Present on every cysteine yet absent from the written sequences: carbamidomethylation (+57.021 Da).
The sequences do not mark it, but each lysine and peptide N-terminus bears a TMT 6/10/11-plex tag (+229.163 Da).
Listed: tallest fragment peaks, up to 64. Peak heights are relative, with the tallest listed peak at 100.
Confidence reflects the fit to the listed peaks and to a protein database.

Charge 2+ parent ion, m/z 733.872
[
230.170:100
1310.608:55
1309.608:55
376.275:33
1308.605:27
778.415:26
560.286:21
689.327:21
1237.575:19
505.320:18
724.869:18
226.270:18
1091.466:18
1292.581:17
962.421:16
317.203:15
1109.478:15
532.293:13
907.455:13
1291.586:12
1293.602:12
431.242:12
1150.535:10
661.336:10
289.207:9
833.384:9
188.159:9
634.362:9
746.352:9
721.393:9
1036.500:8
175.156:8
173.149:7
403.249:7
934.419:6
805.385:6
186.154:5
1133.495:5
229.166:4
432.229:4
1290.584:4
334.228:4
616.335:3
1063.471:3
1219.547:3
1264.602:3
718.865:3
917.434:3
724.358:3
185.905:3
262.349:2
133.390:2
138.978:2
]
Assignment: SNEEGSEEK
Certainty: confident, 99%
Modified residues: only the fixed ones | Calculated mass: 1465.7302 Da | Share of listed intensity explained: 57% | Bond coverage: 8 of 8 | Protein match: 14-3-3 protein sigma (SFN, P31947) | Residues: 69-77 | Precursor neutral mass: 1465.729 Da
Fragment ions:
- 230.170: cleaved tag
- 289.207: a1+
- 317.203: b1+
- 376.275: y1+
- 403.249: a2+
- 431.242: b2+
- 505.320: y2+
- 532.293: a3+
- 560.286: b3+
- 634.362: y3+
- 661.336: a4+
- 689.327: b4+
- 721.393: y4+
- 724.869: precursor-H2O++
- 746.352: b5+
- 778.415: y5+
- 805.385: a6+
- 833.384: b6+
- 907.455: y6+
- 962.421: b7+
- 1036.500: y7+
- 1063.471: a8+
- 1091.466: b8+
- 1150.535: y8+

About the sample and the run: The biological material was derived from Homo sapiens. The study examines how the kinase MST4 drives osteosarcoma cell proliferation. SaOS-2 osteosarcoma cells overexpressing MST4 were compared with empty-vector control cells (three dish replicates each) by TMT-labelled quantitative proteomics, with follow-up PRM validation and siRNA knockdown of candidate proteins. Experimental condition: strain: SaOS-2; material: osteosarcoma cells; tmt mix: MST4 overexpression and empty vector control, three replicates each. Proteins were subjected to digestion with trypsin. MS2 spectra: HCD, acquired on Orbitrap Fusion.